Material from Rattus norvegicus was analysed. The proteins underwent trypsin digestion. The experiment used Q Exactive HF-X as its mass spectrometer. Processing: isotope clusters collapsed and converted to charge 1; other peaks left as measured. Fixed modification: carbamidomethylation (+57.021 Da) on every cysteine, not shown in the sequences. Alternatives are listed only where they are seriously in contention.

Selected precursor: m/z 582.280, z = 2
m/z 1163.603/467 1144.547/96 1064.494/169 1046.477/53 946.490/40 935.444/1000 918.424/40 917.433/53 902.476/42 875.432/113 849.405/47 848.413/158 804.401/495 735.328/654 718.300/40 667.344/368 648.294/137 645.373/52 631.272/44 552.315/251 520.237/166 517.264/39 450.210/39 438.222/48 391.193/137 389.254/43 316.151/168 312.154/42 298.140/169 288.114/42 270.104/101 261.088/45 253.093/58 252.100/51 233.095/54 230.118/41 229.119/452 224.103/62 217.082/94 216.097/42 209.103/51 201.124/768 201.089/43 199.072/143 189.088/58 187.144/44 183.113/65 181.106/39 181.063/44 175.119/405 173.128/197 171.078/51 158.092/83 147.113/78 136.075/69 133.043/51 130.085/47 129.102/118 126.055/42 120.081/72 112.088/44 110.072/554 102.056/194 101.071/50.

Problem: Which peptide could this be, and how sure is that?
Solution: VESLSQESER 0.99

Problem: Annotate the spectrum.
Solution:
935.444 y8
201.124 a2
735.328 y6
229.119 b2
175.119 y1
102.056 immonium E
298.140 b3-H2O
1064.494 y9
316.151 b3
520.237 y4
848.413 y7
199.072 internal ES-H2O
648.294 y5
391.193 y3
217.082 internal ES
158.092 y1-NH3
189.088 internal ES-CO
1046.477 y9-H2O
917.433 y8-H2O
101.071 immonium Q
631.272 y5-NH3
112.088 immonium R-NH3
216.097 internal SQ
918.424 y8-NH3
718.300 y6-NH3

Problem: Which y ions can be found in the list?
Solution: y1, y3, y4, y5, y6, y7, y8 and y9.

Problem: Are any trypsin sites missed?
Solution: None.